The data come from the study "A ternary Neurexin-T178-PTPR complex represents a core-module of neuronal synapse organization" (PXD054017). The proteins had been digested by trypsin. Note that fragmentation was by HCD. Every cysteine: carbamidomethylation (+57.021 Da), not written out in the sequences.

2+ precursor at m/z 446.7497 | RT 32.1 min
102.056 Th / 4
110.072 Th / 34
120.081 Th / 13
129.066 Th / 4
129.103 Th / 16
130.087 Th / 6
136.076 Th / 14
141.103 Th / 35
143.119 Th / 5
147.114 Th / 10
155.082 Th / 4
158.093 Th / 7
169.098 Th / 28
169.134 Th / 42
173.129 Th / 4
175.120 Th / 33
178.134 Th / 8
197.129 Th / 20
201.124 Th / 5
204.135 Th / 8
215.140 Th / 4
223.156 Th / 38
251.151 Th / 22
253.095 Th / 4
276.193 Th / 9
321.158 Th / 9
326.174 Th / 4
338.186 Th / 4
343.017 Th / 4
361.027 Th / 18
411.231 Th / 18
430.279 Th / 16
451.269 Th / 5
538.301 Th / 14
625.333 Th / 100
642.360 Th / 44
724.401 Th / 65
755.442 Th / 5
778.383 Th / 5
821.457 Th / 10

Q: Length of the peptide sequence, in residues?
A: Residue count: 8.

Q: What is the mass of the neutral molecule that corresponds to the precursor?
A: That works out to 891.485 Da: (m/z − 1.00728) × 2.

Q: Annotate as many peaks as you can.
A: 175.120 is y1 | 338.186 is y2 | 451.269 is y3 | 538.301 is y4 | 625.333 is y5 | 724.401 is y6 | 821.457 is y7 | 411.231 is y7++ | 169.098 is b2 | 158.093 is y1-NH3 | 321.158 is y2-NH3 | 141.103 is a2 | 169.134 is PV-CO internal | 173.129 is SL-CO internal | 197.129 is PV internal | 201.124 is SL internal | 136.076 is immonium Y

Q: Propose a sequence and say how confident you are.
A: APVSSLYR
Chance of being right: 99%

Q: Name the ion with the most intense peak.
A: The ion observed at m/z 625.333 is y5. It represents the last 5 residues (SSLYR), charge 1+.

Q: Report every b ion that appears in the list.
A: b2.

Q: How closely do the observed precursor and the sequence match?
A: The expected m/z is 446.7480, making the error +3.8 ppm.